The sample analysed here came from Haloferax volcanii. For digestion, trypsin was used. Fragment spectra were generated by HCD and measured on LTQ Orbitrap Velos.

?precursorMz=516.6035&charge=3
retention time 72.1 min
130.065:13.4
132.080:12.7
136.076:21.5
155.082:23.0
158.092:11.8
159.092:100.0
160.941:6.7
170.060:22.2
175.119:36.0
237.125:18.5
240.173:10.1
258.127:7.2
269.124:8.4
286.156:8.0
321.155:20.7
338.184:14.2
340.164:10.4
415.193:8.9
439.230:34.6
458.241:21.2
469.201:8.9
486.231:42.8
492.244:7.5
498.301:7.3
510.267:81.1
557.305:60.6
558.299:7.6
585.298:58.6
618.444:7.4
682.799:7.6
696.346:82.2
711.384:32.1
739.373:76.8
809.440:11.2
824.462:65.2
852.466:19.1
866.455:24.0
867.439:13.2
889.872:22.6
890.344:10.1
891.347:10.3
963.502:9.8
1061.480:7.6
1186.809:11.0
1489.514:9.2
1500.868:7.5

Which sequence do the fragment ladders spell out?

The precursor at m/z 516.6035 with charge 3+ has a neutral mass of 1546.789 Da.

Series: y; read from: C-terminus; start: water plus a proton (19.018):
y1 175.119: +156.101 = R
y2 338.184: +163.065 = Y
y3 439.230: +101.046 = T
y4 510.267: +71.037 = A
y5 696.346: +186.079 = W
y6 809.440: +113.094 = L/I
y7 866.455: +57.015 = G
y8 963.502: +97.047 = P
Intact peptide (MH+) less the final y ion: 584.29 = unidentified residues

b-ion ladder, read starting at the N-terminus, from a single proton (1.007):
b2 286.156: +285.149 = maybe E + R, or V + W; order not shown
b3 415.193: +129.037 = E
b4 486.231: +71.038 = A
b5 585.298: +99.067 = V
b7 739.373: +154.075 = maybe G + P; order not shown
b8 852.466: +113.093 = L/I

Result: [285.149]EAVPGLWATYR, incomplete where a mass is shown. Leu and Ile weigh the same, so both are written L.

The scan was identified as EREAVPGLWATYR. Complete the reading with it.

ER weighs 285.144, for the gap of 285.149.
Its calculated mass is 1546.789 Da, and the precursor gives 1546.789.

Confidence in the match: 0.99
Matched peaks:
| m/z | ion |
|---|---|
| 136.076 | Imm-Y |
| 155.082 | int(PG) |
| 158.092 | y1-NH3 |
| 159.092 | Imm-W |
| 175.119 | y1 |
| 269.124 | b2-NH3 |
| 286.156 | b2 |
| 321.155 | y2-NH3 |
| 338.184 | y2 |
| 340.164 | y5-NH3^2 |
| 415.193 | b3 |
| 439.230 | y3 |
| 469.201 | b4-NH3 |
| 486.231 | b4 |
| 510.267 | y4 |
| 557.305 | a5 |
| 558.299 | y10-H2O^2 |
| 585.298 | b5 |
| 696.346 | y5 |
| 711.384 | a7 |
| 739.373 | b7 |
| 809.440 | y6 |
| 824.462 | a8 |
| 852.466 | b8 |
| 866.455 | y7 |
| 963.502 | y8 |